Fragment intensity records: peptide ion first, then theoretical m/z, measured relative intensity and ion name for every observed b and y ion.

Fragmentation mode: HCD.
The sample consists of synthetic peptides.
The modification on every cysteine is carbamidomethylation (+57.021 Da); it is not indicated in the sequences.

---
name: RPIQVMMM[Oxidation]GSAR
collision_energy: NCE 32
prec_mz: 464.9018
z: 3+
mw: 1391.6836
mz_array: [175.1190, 248.1555, 254.1611, 269.1261, 297.6897, 333.1881, 334.6464, 363.2100, 367.2452, 390.2096, 495.3038, 537.2449, 574.2747, 594.3722, 668.2855, 725.4127, 799.3259, 856.4532]
intensity_array: [45, 19, 14, 4, 6, 7, 10, 5, 24, 60, 73, 49, 13, 100, 56, 51, 13, 12]
annotation: ["y1", "b4²⁺", "b2", "y5²⁺", "b5²⁺", "y3", "y6²⁺", "b6²⁺", "b3", "y4", "b4", "y5", "b10²⁺", "b5", "y6", "b6", "y7", "b7"]

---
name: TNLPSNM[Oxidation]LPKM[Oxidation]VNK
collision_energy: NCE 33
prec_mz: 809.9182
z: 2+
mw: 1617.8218
mz_array: [147.1128, 216.0979, 261.1557, 329.1819, 507.2596, 553.7885, 645.8309, 702.3729, 732.4073, 845.4913, 992.5267, 1106.5697, 1290.6544]
intensity_array: [7, 100, 14, 9, 5, 3, 42, 9, 29, 6, 3, 2, 19]
annotation: ["y1", "b2", "y2", "b3", "y4", "y9²⁺", "y11²⁺", "y12²⁺", "y6", "y7", "y8", "y9", "y11"]

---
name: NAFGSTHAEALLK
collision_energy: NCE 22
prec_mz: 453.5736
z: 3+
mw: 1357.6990
mz_array: [147.1128, 186.0873, 260.1969, 333.1557, 373.2809, 391.2320, 441.7558, 444.3181, 485.2718, 513.7825, 573.3607, 587.3168, 622.8353, 644.3978, 781.4567, 882.5043, 986.4326, 1026.5579]
intensity_array: [4, 17, 2, 5, 1, 2, 4, 1, 7, 63, 2, 100, 16, 4, 2, 1, 1, 1]
annotation: ["y1", "b2", "y2", "b3", "y3", "y7²⁺", "y8²⁺", "y4", "y9²⁺", "y10²⁺", "y5", "y11²⁺", "y12²⁺", "y6", "y7", "y8", "b10", "y10"]

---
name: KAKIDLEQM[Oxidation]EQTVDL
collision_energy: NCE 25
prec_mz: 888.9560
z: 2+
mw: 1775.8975
mz_array: [200.1394, 247.1288, 328.2343, 441.3184, 447.2449, 556.3453, 575.3035, 665.8372, 669.4294, 716.3610, 765.8953, 798.4720, 823.4087, 926.5306, 979.4401, 1073.5659, 1202.6085, 1221.5668, 1330.6671]
intensity_array: [7, 12, 7, 10, 6, 15, 5, 21, 12, 49, 94, 13, 100, 10, 4, 6, 7, 4, 7]
annotation: ["b2", "y2", "b3", "b4", "y4", "b5", "y5", "b11²⁺", "b6", "b12²⁺", "b13²⁺", "b7", "b14²⁺", "b8", "y8", "b9", "b10", "y10", "b11"]

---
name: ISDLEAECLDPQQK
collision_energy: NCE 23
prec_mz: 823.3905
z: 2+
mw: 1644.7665
mz_array: [147.1128, 201.1234, 275.1714, 316.1503, 429.2344, 500.2827, 558.2770, 609.2770, 615.3097, 629.3141, 723.3325, 728.3937, 758.3567, 766.8485, 888.4244, 918.3873, 1017.4670, 1031.4714, 1088.5040, 1146.4983, 1217.5466, 1330.6307, 1445.6577, 1532.6897]
intensity_array: [12, 12, 8, 38, 12, 100, 19, 4, 30, 11, 5, 10, 17, 6, 40, 10, 34, 9, 49, 22, 31, 6, 6, 6]
annotation: ["y1", "b2", "y2", "b3", "b4", "y4", "b5", "y10²⁺", "y5", "b6", "y12²⁺", "y6", "b7", "y13²⁺", "y7", "b8", "y8", "b9", "y9", "b10", "y10", "y11", "y12", "y13"]

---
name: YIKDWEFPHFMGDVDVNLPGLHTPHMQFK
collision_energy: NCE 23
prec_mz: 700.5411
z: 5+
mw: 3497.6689
mz_array: [147.1128, 277.1547, 294.1812, 394.1996, 405.2496, 418.2029, 422.2398, 431.5571, 469.2518, 491.7371, 507.2661, 513.2529, 520.2766, 540.2889, 553.2803, 556.2501, 569.7949, 598.3057, 608.7929, 627.6152, 646.8320, 660.6381, 682.3271, 690.3392, 698.6524, 703.3741, 736.3470, 747.8474, 760.3956, 787.3920, 807.3928, 809.9297, 825.3998, 833.8716, 835.3985, 867.4432, 883.4058, 888.4396, 940.9193, 982.4669, 990.4535, 1025.4985, 1026.4861, 1047.4750, 1104.0170, 1292.6569]
intensity_array: [1, 2, 2, 1, 1, 1, 1, 14, 2, 1, 1, 2, 1, 1, 1, 1, 1, 5, 1, 2, 100, 1, 1, 1, 1, 9, 2, 1, 14, 5, 1, 2, 1, 9, 5, 2, 6, 3, 33, 3, 8, 1, 1, 16, 2, 1]
annotation: ["y1", "b2", "y2", "y6²⁺", "b3", "b6²⁺", "y3", "y11³⁺", "y12³⁺", "b7²⁺", "y13³⁺", "y8²⁺", "b4", "y14³⁺", "y4", "b13³⁺", "y9²⁺", "y10²⁺", "b9²⁺", "b15³⁺", "y11²⁺", "b16³⁺", "b10²⁺", "y5", "b17³⁺", "y12²⁺", "b18³⁺", "b11²⁺", "y13²⁺", "y6", "y21³⁺", "y14²⁺", "b21³⁺", "b13²⁺", "b6", "y15²⁺", "b14²⁺", "y7", "b15²⁺", "b7", "b16²⁺", "y8", "b26³⁺", "b17²⁺", "b18²⁺", "y11"]

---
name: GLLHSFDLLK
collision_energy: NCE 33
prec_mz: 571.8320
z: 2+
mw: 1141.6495
mz_array: [147.1128, 171.1128, 260.1969, 284.1969, 373.2809, 385.6952, 421.2558, 430.2372, 442.2372, 486.7793, 488.3079, 508.2878, 543.3213, 635.3763, 655.3562, 722.4083, 770.3832, 859.4672, 883.4672, 972.5513, 996.5513]
intensity_array: [73, 25, 28, 5, 27, 3, 25, 100, 2, 39, 7, 12, 4, 15, 4, 81, 52, 63, 47, 14, 12]
annotation: ["y1", "b2", "y2", "b3", "y3", "b7²⁺", "b4", "y7²⁺", "b8²⁺", "y8²⁺", "y4", "b5", "y9²⁺", "y5", "b6", "y6", "b7", "y7", "b8", "y8", "b9"]

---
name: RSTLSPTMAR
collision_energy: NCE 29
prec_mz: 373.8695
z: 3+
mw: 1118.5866
mz_array: [175.1190, 244.1404, 246.1561, 273.1557, 288.1521, 345.1881, 377.1966, 458.2722, 478.2442, 545.3042, 575.2970, 662.3290]
intensity_array: [52, 8, 15, 4, 33, 87, 41, 100, 79, 49, 91, 12]
annotation: ["y1", "b2", "y2", "b5²⁺", "y5²⁺", "b3", "y3", "b4", "y4", "b5", "y5", "y6"]

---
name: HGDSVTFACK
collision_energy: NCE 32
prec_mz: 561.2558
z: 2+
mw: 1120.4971
mz_array: [147.1128, 195.0876, 248.6112, 299.1350, 307.1435, 310.1146, 372.6692, 378.1806, 397.1466, 408.1878, 496.2150, 525.2490, 597.2627, 626.2966, 725.3651, 744.3311, 812.3971, 815.3682, 927.4241, 975.3989, 984.4455]
intensity_array: [34, 49, 1, 2, 100, 23, 3, 43, 10, 6, 14, 24, 27, 26, 6, 29, 17, 41, 22, 10, 65]
annotation: ["y1", "b2", "b5²⁺", "b6²⁺", "y2", "b3", "b7²⁺", "y3", "b4", "b8²⁺", "b5", "y4", "b6", "y5", "y6", "b7", "y7", "b8", "y8", "b9", "y9"]